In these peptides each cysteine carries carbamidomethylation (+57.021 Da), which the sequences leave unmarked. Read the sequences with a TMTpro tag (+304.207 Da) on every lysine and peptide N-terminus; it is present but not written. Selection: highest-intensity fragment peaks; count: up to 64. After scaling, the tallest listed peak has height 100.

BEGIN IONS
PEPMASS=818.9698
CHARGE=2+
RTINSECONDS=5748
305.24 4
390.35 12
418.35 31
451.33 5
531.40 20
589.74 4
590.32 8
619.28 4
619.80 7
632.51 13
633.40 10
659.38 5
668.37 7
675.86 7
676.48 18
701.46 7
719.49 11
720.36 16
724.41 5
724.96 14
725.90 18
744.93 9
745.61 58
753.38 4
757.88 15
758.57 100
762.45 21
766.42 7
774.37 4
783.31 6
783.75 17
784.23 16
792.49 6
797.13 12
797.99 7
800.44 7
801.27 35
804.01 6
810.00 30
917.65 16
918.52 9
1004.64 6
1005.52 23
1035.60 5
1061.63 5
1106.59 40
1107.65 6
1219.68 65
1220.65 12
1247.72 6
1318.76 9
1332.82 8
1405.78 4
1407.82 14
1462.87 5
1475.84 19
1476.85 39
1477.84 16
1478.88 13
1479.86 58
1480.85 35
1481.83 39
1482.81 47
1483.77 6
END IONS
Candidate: LLTSVVSGWASGR
Confidence in the match: 0.99
Not ruled out: -
Modified residues: only the fixed ones
Monoisotopic mass: 1635.9269 Da
Explained intensity: 32%
Bond coverage: 11 of 12
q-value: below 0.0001
Protein: Major facilitator superfamily (MFS) profile domain-containing protein (KY5_2300c, A0A291Q6Z3)
Measured neutral mass: 1635.925 Da
Interpreted peaks: 390.35 is a1+, 418.35 is b1+, 531.40 is b2+, 632.51 is b3+, 701.46 is b4-H2O+, 719.49 is b4+, 720.36 is y7+, 800.44 is b5-H2O+, 810.00 is precursor-H2O++, 917.65 is b6+, 918.52 is y9+, 1004.64 is b7+, 1005.52 is y10+, 1061.63 is b8+, 1106.59 is y11+, 1107.65 is y11+ isotope, 1219.68 is y12+, 1220.65 is y12+ isotope, 1247.72 is b9+, 1318.76 is b10+, 1405.78 is b11+, 1462.87 is b12+

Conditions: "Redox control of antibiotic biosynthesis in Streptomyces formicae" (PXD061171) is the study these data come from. Origin (species): Streptomyces formicae. Sample conditions: material: whole-cell biomass; medium: SFM agar; time: 5 days growth. Enzyme used for proteolysis: trypsin. Fragmentation: CID; instrument: Orbitrap Eclipse. Fragments were measured at unit resolution, so match them within 0.5 m/z.